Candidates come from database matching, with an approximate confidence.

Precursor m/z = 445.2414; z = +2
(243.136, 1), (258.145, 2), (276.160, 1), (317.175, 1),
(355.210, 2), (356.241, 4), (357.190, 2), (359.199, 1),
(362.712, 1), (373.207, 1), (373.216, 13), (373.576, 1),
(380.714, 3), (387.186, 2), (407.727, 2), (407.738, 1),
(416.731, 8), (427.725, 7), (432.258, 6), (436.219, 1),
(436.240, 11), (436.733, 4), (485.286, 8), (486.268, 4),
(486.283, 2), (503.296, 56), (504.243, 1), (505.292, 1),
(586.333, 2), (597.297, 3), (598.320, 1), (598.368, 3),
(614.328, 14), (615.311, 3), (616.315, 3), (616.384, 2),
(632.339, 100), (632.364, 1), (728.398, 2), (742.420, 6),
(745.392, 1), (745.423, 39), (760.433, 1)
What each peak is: 243.136 (internal-LE), 258.145 (b3), 276.160 (y2), 356.241 (internal-ARK), 357.190 (internal-EAR), 362.712 (b7-H2O²⁺), 373.216 (y6²⁺), 387.186 (b4), 407.727 (y7-H2O²⁺), 416.731 (y7²⁺), 432.258 (y3), 436.240 (precursor-H2O²⁺), 436.733 (precursor-NH3²⁺), 485.286 (y4-H2O), 486.268 (y4-NH3), 503.296 (y4), 586.333 (a6), 597.297 (b6-NH3), 614.328 (b6), 615.311 (y5-NH3), 632.339 (y5), 728.398 (y6-NH3), 742.420 (b7), 745.423 (y6)
Putative peptide: GSLEARKE
Confidence: 99%
Mods: none | Elemental formula: C36H64N12O14 | Monoisotopic mass: 888.4665 Da | Mass error: +2.0 ppm | Cleavages seen: 7 of 7 | Protein's organism: Mus musculus

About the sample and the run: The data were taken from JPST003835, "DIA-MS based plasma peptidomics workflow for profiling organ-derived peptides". Sample: Mus musculus. Recorded for this sample: material: liver; extract: endogenous peptide extract. Proteolytic digestion was not part of the sample preparation. The measurements were made on timsTOF HT.